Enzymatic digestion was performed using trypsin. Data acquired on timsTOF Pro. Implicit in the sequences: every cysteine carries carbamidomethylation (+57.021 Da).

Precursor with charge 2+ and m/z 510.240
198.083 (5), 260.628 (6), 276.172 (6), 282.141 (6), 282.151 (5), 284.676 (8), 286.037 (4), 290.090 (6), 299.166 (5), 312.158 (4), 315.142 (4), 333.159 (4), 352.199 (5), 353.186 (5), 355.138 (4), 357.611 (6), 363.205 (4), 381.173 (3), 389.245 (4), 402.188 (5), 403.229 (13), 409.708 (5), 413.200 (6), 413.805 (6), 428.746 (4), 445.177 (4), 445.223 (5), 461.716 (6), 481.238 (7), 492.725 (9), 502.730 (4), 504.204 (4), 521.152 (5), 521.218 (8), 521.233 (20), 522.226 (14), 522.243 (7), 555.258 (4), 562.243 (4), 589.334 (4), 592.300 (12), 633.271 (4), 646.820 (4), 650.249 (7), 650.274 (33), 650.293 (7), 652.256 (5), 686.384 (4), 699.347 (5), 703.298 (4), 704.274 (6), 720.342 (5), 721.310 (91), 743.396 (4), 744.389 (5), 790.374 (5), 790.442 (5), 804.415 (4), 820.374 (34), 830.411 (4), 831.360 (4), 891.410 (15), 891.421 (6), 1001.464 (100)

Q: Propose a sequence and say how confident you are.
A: QAVAECWR [99%]

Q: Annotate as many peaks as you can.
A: y5+ at 721.31 | y6+ at 820.37 | y4+ at 650.27 | y3+ at 521.23 | y7+ at 891.41 | b5-H2O+ at 481.24 | y5-NH3+ at 704.27 | b3-NH3+ at 282.14 | b3+ at 299.17 | b4-NH3+ at 353.19 | b4-H2O+ at 352.20 | y3-NH3+ at 504.20 | y5-H2O+ at 703.30

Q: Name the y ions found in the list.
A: y3, y4, y5, y6 and y7.

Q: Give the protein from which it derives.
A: Phosphoribosylformylglycinamidine synthase subunit PurL (purL, Q57DR8), residues 474 to 481.

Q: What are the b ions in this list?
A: b3.

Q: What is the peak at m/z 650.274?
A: m/z 650.274 = y4+; the last 4 residues (ECWR), charge 1+.